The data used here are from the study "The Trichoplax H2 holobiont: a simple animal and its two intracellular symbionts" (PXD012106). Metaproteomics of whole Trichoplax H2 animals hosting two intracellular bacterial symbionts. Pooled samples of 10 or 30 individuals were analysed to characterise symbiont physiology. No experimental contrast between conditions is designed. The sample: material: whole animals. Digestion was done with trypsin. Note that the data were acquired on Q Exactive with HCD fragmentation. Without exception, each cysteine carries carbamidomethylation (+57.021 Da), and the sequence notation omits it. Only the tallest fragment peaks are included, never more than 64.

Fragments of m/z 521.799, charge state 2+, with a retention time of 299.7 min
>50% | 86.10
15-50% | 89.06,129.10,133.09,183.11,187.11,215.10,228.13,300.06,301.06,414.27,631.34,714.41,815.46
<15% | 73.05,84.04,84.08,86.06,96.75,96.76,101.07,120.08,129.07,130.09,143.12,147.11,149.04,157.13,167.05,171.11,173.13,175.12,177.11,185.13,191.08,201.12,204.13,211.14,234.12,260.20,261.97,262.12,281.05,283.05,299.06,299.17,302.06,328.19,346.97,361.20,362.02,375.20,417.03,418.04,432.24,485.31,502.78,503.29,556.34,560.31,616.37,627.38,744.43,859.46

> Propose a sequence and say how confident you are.
- GAVALAQAVDK [secure]

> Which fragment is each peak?
84.04 imm(Q-NH3); 84.08 imm(K-NH3); 86.10 imm(L/I); 101.07 a(2); 129.07 b(2); 129.10 y(1)-H2O; 130.09 y(1)-NH3; 147.11 y(1); 228.13 b(3); 299.17 b(4); 361.20 y(3); 432.24 y(4); 560.31 y(5); 631.34 y(6); 744.43 y(7); 815.46 y(8)
Probably co-isolated: DVISAAAPLGK (2+, m/z 521.30): 204.13 y(2); 215.10 b(2); 328.19 b(3); 414.27 y(4); 485.31 y(5); 556.34 y(6); 627.38 y(7); 714.41 y(8)